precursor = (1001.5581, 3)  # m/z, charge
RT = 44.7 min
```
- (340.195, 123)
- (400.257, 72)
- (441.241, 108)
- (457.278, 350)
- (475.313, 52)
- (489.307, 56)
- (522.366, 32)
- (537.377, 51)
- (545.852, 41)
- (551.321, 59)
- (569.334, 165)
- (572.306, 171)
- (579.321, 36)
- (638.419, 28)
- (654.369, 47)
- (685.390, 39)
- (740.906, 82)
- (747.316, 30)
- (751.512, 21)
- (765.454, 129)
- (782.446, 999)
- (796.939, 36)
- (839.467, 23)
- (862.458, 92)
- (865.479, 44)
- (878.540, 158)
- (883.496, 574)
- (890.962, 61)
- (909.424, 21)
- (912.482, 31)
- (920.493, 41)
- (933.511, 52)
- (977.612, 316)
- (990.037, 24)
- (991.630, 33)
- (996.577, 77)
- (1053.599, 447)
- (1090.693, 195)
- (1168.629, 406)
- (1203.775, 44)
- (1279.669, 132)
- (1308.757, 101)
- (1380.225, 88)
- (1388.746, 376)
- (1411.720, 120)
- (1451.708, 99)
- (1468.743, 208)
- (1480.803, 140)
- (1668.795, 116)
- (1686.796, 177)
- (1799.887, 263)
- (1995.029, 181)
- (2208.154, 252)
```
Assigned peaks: y_4 400.257, y_5 457.278, int. PVLVL 522.366, int. PEITK 569.334, y_6 572.306, y_7 685.390, y_8 782.446, y_9-H2O 865.479, y_9 883.496, b_9 991.630, y_10 996.577, y_11 1053.599, y_12 1168.629, b_11 1203.775, y_13-NH3 1279.669, y_26-NH3++ 1380.225, y_26++ 1388.746, y_14 1411.720, y_15-NH3 1451.708, y_15 1468.743, y_16-H2O 1668.795, y_16 1686.796, y_17 1799.887, y_19-NH3 1995.029, y_21 2208.154
Putative IDs:
* LIPEITKPVLVLW[Dioxidation]GDQDGLTPLDGPVGK, favoured
* LIPEITKPVVLLW[Dioxidation]GDQDGLTPLDGPVGK, outside chance
Precursor neutral mass: 3001.652 Da

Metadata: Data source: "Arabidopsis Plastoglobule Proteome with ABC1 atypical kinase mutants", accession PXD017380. Species of origin: Arabidopsis thaliana. Recorded for this sample: strain: Col-0; time: 2.5 weeks growth; medium: soil, 16 hour photoperiod. Digestion was done with trypsin. Mass spectrometer: Q Exactive.